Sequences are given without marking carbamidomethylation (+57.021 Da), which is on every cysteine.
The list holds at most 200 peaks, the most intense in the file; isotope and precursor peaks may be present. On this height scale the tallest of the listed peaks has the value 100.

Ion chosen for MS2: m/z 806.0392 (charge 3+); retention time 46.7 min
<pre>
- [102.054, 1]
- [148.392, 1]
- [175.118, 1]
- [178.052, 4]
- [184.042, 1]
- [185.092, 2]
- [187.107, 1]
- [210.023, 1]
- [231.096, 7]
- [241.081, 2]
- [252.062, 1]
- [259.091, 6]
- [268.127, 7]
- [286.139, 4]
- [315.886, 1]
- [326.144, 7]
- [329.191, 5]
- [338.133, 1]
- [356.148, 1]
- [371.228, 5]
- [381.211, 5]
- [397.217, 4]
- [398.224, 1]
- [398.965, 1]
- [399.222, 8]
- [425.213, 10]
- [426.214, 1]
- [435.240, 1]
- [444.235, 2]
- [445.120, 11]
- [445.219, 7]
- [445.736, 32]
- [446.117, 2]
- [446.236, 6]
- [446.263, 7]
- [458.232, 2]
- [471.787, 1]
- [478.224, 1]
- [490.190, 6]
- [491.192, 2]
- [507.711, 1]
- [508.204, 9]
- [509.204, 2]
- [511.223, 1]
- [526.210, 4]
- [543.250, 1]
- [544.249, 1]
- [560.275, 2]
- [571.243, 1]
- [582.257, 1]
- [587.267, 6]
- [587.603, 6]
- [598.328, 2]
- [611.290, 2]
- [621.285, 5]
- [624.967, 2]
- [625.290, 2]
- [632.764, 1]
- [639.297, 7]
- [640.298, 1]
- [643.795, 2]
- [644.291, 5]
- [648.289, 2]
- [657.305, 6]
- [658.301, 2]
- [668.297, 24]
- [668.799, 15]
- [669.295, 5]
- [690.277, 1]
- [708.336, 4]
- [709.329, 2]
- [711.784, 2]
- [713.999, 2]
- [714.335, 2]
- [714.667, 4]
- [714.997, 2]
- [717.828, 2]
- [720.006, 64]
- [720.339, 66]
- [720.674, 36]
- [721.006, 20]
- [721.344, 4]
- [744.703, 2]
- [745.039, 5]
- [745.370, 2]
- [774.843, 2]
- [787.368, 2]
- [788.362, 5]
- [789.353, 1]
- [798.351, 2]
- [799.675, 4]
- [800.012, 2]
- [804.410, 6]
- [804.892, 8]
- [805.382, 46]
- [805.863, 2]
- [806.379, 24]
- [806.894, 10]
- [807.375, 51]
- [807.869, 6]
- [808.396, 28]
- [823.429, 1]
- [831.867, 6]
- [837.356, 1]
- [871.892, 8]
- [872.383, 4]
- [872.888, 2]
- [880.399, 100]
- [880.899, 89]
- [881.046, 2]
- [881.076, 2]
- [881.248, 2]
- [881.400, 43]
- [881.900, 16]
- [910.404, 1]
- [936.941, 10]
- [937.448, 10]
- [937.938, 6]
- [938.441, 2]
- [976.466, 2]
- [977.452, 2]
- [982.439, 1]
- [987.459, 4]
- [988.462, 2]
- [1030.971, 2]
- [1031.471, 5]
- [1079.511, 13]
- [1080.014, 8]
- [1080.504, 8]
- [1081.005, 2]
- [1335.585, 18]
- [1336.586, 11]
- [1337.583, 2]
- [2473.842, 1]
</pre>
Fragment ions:
102.054,a1
175.118,y1
185.092,internal PS
231.096,a2
241.081,b2-H2O
259.091,b2
268.127,internal PST-H2O
286.139,internal PST
326.144,internal PNN
329.191,y3
338.133,b3-H2O
356.148,b3
399.222,internal PSTL
425.213,internal PNNV
426.214,internal PNNV isotope
458.232,y4
511.223,y9-H2O++
526.210,b5-H2O
587.267,y5
639.297,b6-H2O
640.298,b6-H2O isotope
644.291,y6
657.305,b6
668.297,y12++
668.799,y12++ isotope
669.295,y12++ 2nd isotope
717.828,y13++
720.006,y20+++
720.339,y20+++ isotope
720.674,y20+++ 2nd isotope
721.006,y20+++ 3rd isotope
774.843,y14++
831.867,y15++
871.892,y16-NH3++
880.399,y16++
880.899,y16++ isotope
910.404,y8
936.941,y17++
937.448,y17++ isotope
982.439,b9
987.459,y18++
1030.971,y19++
1079.511,y20++
1080.014,y20++ isotope
1335.585,y12
1336.586,y12 isotope
1337.583,y12 2nd isotope
Candidate peptides:
  EEPSTLPNNVPAQEEHGEEPGR (0.99)
Mods: none | Error: +0.8 ppm | Intensity explained: 56% | Cleavages seen: 15 of 21 | Taxon: Rattus norvegicus | Neutral mass: 2415.096 Da | Order not shown by the fragments: P11-E14, E15-H16, P20-G21

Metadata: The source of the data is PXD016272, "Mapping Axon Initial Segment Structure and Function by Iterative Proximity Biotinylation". In terms of species, the sample is from Rattus norvegicus. Sample details: strain: Sprague-Dawley; material: primary hippocampal neurons; extract: streptavidin pull-down of biotinylated proteins. Protease for the digest: trypsin. Ion dissociation was performed by HCD.